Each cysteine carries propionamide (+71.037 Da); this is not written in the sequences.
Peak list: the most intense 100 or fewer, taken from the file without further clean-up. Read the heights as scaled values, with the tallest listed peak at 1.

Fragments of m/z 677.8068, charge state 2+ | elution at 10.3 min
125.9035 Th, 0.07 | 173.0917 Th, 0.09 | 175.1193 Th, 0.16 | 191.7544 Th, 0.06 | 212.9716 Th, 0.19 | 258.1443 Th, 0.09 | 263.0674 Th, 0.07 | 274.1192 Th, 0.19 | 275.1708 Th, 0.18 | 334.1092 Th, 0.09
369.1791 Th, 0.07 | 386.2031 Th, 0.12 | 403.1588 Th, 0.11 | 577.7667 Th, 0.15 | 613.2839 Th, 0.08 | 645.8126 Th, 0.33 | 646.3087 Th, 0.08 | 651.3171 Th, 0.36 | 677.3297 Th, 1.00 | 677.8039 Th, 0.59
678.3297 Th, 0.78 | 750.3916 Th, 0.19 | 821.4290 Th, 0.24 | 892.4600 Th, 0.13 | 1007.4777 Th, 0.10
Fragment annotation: 175.1193 (y1 +R), 651.3171 (y5), 750.3916 (y6 +V), 821.4290 (y7 +A), 892.4600 (y8 +A), 1007.4777 (y9 +D), 577.7667 (y10++ +M(ox)), 173.0917 (a2), 677.8039 (parent++), 258.1443 (internal AVS), 263.0674 (internal M(ox)D)
Potential peptides:
  AEM(ox)DAAVSSCKR, probability 0.99
Mods: oxidation on M3; Chemical formula: C52H91N17O21S2; Calculated mass: 1353.6017 Da; Mass error: -1.9 ppm; Cleavages seen: 7 of 11; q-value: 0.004; Precursor neutral mass: 1353.599 Da

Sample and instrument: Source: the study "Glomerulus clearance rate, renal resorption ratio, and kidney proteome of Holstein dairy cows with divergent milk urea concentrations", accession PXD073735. This one is from Bos taurus. Sample conditions: strain: German Holstein; material: kidney cortex and medulla; medium: total mixed ration, 15% crude protein. Protein cleavage by trypsin. Measurements were performed with Q Exactive HF as the instrument.